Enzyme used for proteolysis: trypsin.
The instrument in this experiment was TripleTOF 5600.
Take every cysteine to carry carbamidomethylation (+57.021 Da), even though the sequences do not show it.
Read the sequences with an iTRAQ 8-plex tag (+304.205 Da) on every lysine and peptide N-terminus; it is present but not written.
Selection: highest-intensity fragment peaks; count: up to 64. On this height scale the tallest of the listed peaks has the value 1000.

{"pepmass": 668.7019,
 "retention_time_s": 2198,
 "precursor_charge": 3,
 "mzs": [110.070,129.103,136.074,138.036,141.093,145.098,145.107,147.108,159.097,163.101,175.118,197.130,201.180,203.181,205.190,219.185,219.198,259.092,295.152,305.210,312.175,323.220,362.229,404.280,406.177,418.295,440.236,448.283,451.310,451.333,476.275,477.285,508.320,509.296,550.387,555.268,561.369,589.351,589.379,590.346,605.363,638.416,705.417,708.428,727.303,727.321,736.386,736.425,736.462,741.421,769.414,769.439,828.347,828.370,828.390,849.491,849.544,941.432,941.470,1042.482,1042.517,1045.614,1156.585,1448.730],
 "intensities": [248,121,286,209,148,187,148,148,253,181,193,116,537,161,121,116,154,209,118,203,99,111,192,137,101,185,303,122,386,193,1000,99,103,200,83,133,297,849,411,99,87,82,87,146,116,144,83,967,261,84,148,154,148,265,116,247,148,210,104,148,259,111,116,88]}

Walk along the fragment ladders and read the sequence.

For precursor m/z 668.7019 and charge 3+: neutral mass 2003.084 Da.

Start at 19.018 (water plus a proton) and follow the y series from the C-terminus:
y1 175.118: +156.100 = R
y2 312.175: +137.057 = H
y3 440.236: +128.061 = Q
y4 555.268: +115.032 = D
y6 727.303: +172.035 = a gap that could be D + G
y7 828.370: +101.067 = T
How far from the last y ion to MH+? 1175.72 = unidentified residues

Reading the b ions from the N-terminus, with a proton (1.007) as the start:
b1 362.229: +361.222 = G with the terminal +304.21
b2 476.275: +114.046 = N
b3 589.351: +113.076 = L/I
b4 736.425: +147.074 = F
b5 849.491: +113.066 = L/I

Between the cleavages of b 849.491 and y 828.370, by the precursor mass: 327.24 = unidentified residues

Putting the steps together: GNLFL[327.24 Da]T[172.035 Da]DQHR. This is not a full sequence. Any L could be I.

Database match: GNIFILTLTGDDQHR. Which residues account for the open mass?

Gap 327.24 -> LTL (327.216)
Gap 172.035 -> GD (172.048)
Its calculated mass is 2003.074 Da, and the precursor gives 2003.084.

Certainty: 99%
Fragment assignments:
175.118 → y1
312.175 → y2
440.236 → y3
555.268 → y4
727.303 → y6
828.370 → y7
941.432 → y8
1042.482 → y9
362.229 → b1
476.275 → b2
589.351 → b3
736.425 → b4
849.491 → b5
295.152 → y2-NH3
406.177 → y7-NH3²⁺
1045.614 → b7-H2O
448.283 → a2
561.369 → a3
708.428 → a4
110.070 → imm. H
305.210 → tag ion